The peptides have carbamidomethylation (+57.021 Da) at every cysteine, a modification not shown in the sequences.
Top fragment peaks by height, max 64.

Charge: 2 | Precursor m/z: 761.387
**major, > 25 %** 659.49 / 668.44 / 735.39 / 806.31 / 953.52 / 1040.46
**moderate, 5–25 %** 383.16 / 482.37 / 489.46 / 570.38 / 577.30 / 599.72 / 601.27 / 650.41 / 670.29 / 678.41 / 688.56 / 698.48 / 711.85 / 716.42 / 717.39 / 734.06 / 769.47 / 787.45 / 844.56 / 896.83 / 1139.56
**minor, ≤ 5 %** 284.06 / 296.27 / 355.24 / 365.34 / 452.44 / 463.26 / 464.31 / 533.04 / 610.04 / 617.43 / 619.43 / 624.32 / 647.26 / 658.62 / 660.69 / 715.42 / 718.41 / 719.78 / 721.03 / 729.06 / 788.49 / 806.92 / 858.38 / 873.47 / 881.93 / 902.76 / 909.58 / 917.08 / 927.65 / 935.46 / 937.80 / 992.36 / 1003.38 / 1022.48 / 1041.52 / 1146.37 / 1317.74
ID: VSPVVSFAGTNSNSR, 0.99
Elemental formula: C64H104N20O23
Calculated monoisotopic mass: 1520.7583 Da
Precursor neutral mass: 1520.759 Da
Cleavage: one end was not made by the enzyme
Order taken from the database: S12-R15
Fragment ions:
463.26  y4+
577.30  y5+ +N
678.41  y6+ +T
735.39  y7+ +G
806.31  y8+ +A
953.52  y9+ +F
1040.46  y10+ +S
1139.56  y11+ +V
570.38  y11++
668.44  y13++ +PV
711.85  y14++ +S
284.06  b3+ +VSP
383.16  b4+ +V
482.37  b5+ +V
716.42  b7+ +SF
787.45  b8+ +A
844.56  b9+ +G
935.46  y9-H2O+
1022.48  y10-H2O+
1317.74  y13-H2O+
659.49  y13-H2O++
365.34  b4-H2O+
698.48  b7-H2O+
769.47  b8-H2O+
927.65  b10-H2O+
355.24  a4+
788.49  b8+ isotope

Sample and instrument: Experimental condition: organism: Microcoleus autumnalis (Phormidium autumnale); material: cell envelope. Enzymatic digestion was performed using trypsin. Instrument: LTQ Orbitrap Elite, CID. Expect fragment mass errors of up to 0.5 m/z.